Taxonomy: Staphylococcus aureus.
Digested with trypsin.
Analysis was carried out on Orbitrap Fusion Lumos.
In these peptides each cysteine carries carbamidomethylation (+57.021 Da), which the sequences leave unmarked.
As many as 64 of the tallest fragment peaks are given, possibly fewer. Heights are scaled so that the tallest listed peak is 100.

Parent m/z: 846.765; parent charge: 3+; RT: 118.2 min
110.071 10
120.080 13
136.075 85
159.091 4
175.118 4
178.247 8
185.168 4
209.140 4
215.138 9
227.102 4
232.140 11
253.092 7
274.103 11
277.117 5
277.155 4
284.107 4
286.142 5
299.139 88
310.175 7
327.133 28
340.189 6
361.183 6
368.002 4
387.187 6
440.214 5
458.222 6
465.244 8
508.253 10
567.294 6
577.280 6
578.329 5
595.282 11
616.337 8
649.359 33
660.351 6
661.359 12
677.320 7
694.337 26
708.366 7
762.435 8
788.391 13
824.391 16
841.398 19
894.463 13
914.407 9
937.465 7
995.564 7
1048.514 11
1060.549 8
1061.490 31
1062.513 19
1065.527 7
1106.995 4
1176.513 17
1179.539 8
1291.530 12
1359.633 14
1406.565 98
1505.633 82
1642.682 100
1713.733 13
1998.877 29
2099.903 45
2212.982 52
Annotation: 110.071 (imm(H)); 120.080 (imm(F)); 136.075 (imm(Y)); 253.092 (b2); 310.175 (y2); 340.189 (b6++); 465.244 (b4); 578.329 (b5); 649.359 (y5); 661.359 (b6-H2O); 762.435 (y6); 894.463 (b9); 1359.633 (y11)
Best candidate: HDIVITTGGVSVGDFDYLPEIYK
Probability: 0.90
Mods: none
Molecular formula: C117H176N26O37
Explained intensity: 19%
Bonds covered: 9 of 22
Precursor neutral mass: 2537.273 Da
Stretches of unproven order: H1-D2, I3-V4, T7-G9, V10-V12, G13-Y17, P19-I21, Y22-K23
Probable co-eluting peptide: YYITGDLAHVDDDGYFWFEGR, charge 3, m/z 847.05; its peaks: 175.118 (y1); 232.140 (y2); 327.133 (b2); 361.183 (y3); 440.214 (b3); 508.253 (y4); 841.398 (y6); 1176.513 (y9); 1291.530 (y10); 1406.565 (y11); 1505.633 (y12); 1642.682 (y13); 1713.733 (y14); 2099.903 (y18); 2212.982 (y19)